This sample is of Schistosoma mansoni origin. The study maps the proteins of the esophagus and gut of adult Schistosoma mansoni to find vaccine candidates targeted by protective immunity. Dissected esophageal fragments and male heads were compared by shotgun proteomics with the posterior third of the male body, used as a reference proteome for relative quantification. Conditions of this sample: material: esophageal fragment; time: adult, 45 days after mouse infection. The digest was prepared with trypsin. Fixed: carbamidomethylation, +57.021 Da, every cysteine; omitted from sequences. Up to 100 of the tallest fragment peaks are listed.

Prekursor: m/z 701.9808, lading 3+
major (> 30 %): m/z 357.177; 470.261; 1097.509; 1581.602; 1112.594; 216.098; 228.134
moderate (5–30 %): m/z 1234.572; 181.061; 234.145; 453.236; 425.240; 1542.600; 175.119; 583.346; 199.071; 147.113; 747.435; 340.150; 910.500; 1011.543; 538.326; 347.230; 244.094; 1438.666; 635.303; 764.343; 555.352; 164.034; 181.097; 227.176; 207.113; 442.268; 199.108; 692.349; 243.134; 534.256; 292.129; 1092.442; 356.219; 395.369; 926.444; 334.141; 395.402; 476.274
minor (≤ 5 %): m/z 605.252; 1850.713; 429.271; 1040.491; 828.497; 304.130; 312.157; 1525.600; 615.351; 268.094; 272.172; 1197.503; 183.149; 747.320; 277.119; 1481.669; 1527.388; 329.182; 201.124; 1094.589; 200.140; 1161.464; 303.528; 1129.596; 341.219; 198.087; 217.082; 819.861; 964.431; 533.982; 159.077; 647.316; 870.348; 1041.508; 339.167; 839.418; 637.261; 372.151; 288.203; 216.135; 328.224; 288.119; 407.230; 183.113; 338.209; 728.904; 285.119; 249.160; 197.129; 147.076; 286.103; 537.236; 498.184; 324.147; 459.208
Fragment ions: {"y_1 +K": 147.113, "y_2 +S": 234.145, "y_3 +L": 347.230, "y_4 +E": 476.274, "y_6 +SE": 692.349, "y_7 +F": 839.418, "y_8 +S": 926.444, "y_9 +N": 1040.491, "y_10 +G": 1097.509, "y_11 +H": 1234.572, "y_13 +GF": 1438.666, "b_2 +SQ": 216.098, "b_5 +SSF": 537.236, "b_8 +EGF": 870.348, "y_2-18": 216.135, "b_2-18": 198.087, "b_2-17": 199.071, "b_3-18": 285.119, "b_3-17": 286.103, "b_4-18": 372.151, "b_11-17": 1161.464, "FEG internal": 334.141, "SEEL internal": 459.208}
Match: SQSSFEGFHGNSFSEELSK - 99%
Modifications: none
Intensity explained: 24%
Backbone bonds with an ion: 13 of 18
Protein's organism: Schistosoma mansoni
Precursor neutral mass: 2102.921 Da
Order not shown by the fragments: S1-Q2, S3-F5, G7-F8, S14-E15
Probable second peptide in the scan: YQTTYSALSTLR [z=2] - y_1 175.119, y_2 288.203, b_2 292.129, y_7 747.435, y_8 910.500, y_9 1011.543, y_10 1112.594